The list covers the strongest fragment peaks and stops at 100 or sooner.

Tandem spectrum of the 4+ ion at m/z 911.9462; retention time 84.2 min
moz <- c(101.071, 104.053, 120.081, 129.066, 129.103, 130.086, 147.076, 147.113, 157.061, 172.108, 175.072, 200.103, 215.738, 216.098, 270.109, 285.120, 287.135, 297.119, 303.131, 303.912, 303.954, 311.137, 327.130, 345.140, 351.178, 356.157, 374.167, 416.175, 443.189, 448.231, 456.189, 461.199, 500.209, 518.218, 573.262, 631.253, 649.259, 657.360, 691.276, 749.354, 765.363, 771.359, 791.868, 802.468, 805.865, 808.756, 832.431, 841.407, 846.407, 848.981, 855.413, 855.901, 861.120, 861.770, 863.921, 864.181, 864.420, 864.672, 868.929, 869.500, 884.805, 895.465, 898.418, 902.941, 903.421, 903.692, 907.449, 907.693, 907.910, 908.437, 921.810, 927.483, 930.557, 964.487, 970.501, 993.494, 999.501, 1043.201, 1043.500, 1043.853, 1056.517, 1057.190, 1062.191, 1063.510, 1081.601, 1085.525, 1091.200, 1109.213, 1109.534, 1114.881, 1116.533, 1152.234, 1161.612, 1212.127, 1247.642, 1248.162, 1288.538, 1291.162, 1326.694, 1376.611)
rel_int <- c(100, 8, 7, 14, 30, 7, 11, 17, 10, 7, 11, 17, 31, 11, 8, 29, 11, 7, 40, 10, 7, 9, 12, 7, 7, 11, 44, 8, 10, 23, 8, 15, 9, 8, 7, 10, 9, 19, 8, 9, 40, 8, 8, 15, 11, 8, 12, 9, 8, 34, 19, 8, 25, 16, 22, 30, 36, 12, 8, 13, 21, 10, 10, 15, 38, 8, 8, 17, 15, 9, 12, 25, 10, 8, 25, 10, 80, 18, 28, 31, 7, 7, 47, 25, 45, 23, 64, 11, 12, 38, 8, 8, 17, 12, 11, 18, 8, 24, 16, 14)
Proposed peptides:
#1 SSQASGMSEQASATC[Carbamidomethyl]PPRDPEQVAELKQELTALK: secure
Formula: C150H250N44O57S2
Calculated monoisotopic mass: 3643.7458 Da
Share of listed intensity explained: 57%
Backbone bonds with an ion: 18 of 33
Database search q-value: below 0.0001
From protein: General vesicular transport factor p115 (Uso1, Q9Z1Z0)
Residues: 765-798
Organism: Mus musculus
Observed mass: 3643.756 Da
Fragment matches: y1 147.113, y7 802.468, y8 930.557, y15(2+) 848.981, y19(2+) 1081.601, y20(2+) 1161.612, y21(2+) 1212.127, y22(2+) 1247.642, y23(2+) 1291.162, y23(3+) 861.120, y24(2+) 1326.694, y24(3+) 884.805, y25(3+) 927.483, y26(3+) 970.501, y27(3+) 999.501, y28(3+) 1043.201, y29(3+) 1062.191, y30(3+) 1091.200, y31(3+) 1114.881, b2 175.072, b3 303.131, b4 374.167, b5 461.199, b6 518.218, b7 649.259, y1-H2O 129.103, y1-NH3 130.086, b2-H2O 157.061, b3-H2O 285.120, b4-H2O 356.157, b5-H2O 443.189, b6-H2O 500.209, b7-H2O 631.253, a2 147.076, p-H2O(4+) 907.449, p-NH3(4+) 907.693, int. QA-CO 172.108, int. QA 200.103, int. SQ 216.098, int. SQA 287.135, int. SEQ-H2O 327.130, int. SEQ 345.140, int. SEQA 416.175, int. TC[Carbamidomethyl]PP 456.189, imm. Q 101.071, imm. M 104.053

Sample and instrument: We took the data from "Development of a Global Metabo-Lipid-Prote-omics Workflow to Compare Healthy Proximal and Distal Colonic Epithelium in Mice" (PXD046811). The sample analysed here came from Mus musculus. Sample conditions: genotype: wild type; health: healthy. Digestion: trypsin. Instrument used: Q Exactive HF-X. Fragmentation used: HCD.